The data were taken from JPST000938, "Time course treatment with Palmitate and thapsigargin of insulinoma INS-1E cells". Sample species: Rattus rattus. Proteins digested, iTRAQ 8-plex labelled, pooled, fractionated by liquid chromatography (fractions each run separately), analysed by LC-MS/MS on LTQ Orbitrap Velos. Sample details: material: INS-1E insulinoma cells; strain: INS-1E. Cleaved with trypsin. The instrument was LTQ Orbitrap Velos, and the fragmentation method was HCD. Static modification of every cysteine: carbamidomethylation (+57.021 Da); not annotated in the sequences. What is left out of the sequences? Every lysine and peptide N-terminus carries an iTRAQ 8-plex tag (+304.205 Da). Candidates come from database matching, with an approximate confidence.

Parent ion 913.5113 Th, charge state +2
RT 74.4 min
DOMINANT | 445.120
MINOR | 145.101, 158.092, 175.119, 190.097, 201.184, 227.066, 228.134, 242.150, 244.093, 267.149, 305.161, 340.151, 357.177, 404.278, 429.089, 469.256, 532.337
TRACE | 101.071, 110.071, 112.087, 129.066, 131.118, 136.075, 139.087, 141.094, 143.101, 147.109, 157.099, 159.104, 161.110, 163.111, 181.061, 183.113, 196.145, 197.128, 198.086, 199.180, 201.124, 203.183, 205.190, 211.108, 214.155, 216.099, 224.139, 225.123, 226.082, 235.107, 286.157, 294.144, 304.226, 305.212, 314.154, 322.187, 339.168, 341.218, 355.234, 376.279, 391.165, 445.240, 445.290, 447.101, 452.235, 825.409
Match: VQLLQDLQDFFR
Match confidence: very high
Modifications: only the fixed ones
Elemental formula: C77[13C]7H132N21[15N]O23
Bonds covered: 6 of 11
Precursor neutral mass: 1825.008 Da
Order taken from the database: L3-D6, L7-D9
Matched peaks: 101.071 (immonium Q), 112.087 (immonium R-NH3), 158.092 (y1-NH3), 175.119 (y1), 305.161 (y2-NH3), 305.212 (cleaved tag), 322.187 (y2), 376.279 (a1), 404.278 (b1), 452.235 (y3-NH3), 469.256 (y3), 532.337 (b2), 825.409 (y6)